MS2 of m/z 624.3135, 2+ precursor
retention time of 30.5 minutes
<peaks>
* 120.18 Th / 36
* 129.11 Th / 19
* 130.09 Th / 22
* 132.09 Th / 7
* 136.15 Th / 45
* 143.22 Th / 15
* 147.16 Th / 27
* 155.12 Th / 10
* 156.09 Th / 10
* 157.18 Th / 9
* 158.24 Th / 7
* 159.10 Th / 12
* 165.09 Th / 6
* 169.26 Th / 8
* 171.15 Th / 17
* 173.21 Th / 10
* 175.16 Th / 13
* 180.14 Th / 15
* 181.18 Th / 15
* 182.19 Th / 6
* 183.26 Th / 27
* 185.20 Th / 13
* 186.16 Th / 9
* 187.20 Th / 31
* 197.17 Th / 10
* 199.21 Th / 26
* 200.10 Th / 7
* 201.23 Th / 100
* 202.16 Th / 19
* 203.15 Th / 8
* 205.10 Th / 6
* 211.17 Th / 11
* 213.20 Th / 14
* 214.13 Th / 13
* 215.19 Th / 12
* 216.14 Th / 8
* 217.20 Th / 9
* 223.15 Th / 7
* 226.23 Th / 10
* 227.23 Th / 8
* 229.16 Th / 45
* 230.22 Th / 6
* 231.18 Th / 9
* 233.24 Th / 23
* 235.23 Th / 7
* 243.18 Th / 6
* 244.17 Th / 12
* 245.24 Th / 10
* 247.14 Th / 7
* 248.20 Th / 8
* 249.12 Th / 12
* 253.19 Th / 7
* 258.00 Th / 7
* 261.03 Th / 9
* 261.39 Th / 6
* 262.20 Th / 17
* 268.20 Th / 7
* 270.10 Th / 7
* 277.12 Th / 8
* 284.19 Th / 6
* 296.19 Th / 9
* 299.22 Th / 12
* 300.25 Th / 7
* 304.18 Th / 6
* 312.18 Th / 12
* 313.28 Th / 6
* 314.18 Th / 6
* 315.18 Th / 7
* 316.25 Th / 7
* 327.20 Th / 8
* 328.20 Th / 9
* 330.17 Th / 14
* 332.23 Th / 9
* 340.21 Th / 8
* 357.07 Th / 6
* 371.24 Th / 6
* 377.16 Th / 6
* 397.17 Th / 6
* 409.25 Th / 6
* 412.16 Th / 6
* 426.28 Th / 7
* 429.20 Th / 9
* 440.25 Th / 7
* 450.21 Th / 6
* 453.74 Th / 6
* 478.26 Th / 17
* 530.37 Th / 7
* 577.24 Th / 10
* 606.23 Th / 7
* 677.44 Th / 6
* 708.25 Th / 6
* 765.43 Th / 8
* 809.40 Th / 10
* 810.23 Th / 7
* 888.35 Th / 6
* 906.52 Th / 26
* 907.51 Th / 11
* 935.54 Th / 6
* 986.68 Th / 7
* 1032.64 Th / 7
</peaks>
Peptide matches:
- DILPTMVTDDK	0.99
PTMs: none; Calculated monoisotopic mass: 1246.6115 Da; Intensity explained: 29%; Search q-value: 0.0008; Taxon: Apis mellifera; Neutral mass: 1246.612 Da; Order taken from the database: D1-I2, T5-M6
Explained peaks: {"129.11": "y1-H2O", "130.09": "y1-NH3", "147.16": "y1", "201.23": "a2", "211.17": "b2-H2O", "229.16": "b2", "244.17": "y2-H2O", "262.20": "y2", "377.16": "y3", "453.74": "y8²⁺", "478.26": "y4", "577.24": "y5", "809.40": "y7", "810.23": "y7 isotope", "906.52": "y8", "907.51": "y8 isotope"}

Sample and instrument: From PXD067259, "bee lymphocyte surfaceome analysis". Organism of origin: Apis mellifera. The sample: material: hemocytes; extract: cell-surface tryptic shaving peptides. Digest: trypsin. Instrument: Orbitrap Exploris 240, HCD. Fragment tolerance: 0.5 m/z.